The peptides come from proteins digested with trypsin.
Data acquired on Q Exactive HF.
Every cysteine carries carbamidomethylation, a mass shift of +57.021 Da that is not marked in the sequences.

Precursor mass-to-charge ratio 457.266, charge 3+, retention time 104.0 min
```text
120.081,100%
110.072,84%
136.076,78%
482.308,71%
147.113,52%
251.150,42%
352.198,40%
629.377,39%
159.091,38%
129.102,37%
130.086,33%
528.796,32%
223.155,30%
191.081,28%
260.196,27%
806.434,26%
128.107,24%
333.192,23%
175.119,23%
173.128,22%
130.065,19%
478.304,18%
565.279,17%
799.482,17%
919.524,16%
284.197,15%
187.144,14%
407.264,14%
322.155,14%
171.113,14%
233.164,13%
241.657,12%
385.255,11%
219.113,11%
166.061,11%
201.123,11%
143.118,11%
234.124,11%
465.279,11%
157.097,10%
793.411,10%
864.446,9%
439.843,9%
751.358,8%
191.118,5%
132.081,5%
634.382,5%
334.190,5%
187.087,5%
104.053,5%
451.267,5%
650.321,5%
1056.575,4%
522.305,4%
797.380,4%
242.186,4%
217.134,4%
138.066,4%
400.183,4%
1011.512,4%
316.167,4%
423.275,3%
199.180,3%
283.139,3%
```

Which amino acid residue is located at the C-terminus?
Residue: lysine (K).

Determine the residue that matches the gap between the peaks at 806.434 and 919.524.
Peak-to-peak difference 113.090; matches leucine or isoleucine (L/I), residue mass 113.084.

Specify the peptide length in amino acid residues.
Residue count: 13.

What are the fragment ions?
ion	m/z
H immonium	110.072
F immonium	120.081
y1-18	129.102
y1-17	130.086
y1	147.113
a2	173.128
b2	201.123
b4-18^2	217.134
y2-18	242.186
y2	260.196
int. TLH	352.198
y3	407.264
b4	451.267
int. TLHI	465.279
y4	478.304
y10^2	528.796
y6	634.382
b8	793.411
y8	806.434
y9	919.524
y10	1056.575

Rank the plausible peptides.
VTLHIGDGVAFLK
Match confidence: 0.99

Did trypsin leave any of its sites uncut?
No missed cleavages.

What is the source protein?
spermidine synthase (LOC100776863, I1N1F7), residues 176 to 188 (other genes whose proteins hold it: 1).

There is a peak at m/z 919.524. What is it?
Assignment for m/z 919.524: y9, i.e. the last 9 residues (IGDGVAFLK), charge 1+.